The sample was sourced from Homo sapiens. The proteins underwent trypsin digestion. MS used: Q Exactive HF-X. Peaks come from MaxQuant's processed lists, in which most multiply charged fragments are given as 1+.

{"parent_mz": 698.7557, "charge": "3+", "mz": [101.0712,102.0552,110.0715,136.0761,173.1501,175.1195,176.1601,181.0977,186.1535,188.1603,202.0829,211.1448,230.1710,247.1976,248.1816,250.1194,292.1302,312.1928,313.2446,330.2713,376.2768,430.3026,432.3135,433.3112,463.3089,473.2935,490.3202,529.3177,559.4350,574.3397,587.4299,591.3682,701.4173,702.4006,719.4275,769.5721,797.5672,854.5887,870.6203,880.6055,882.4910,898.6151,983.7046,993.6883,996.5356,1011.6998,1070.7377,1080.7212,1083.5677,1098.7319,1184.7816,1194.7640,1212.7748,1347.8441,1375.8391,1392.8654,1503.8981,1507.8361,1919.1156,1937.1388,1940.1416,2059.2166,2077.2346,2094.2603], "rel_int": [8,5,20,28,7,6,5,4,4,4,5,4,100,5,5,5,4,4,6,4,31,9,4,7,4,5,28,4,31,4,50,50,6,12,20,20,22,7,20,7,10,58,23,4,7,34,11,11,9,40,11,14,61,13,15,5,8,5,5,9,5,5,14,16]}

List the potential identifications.
1. (+229.16)-K(+229.16)PLTLSNYQTNK(+229.16) (confidence 99%)

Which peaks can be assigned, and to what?
101.07 Q immonium, 136.08 Y immonium, 202.08 SN internal, 211.14 PL internal, 230.17 whole tag, 292.13 YQ internal, 312.19 PLT internal, 376.28 y1, 473.29 y2-NH3, 490.32 y2, 559.44 a1, 574.34 y3-NH3, 587.43 b1, 591.37 y3, 701.42 y4-H2O, 702.40 y4-NH3, 719.43 y4, 769.57 a3, 797.57 b3, 870.62 a4, 880.61 b4-H2O, 882.49 y5, 898.62 b4, 983.70 a5, 993.69 b5-H2O, 996.54 y6, 1011.70 b5, 1070.74 a6, 1080.72 b6-H2O, 1083.57 y7, 1098.73 b6, 1184.78 a7, 1194.76 b7-H2O, 1212.77 b7, 1347.84 a8, 1375.84 b8, 1503.90 b9, 1507.84 y11, 2094.26 precursor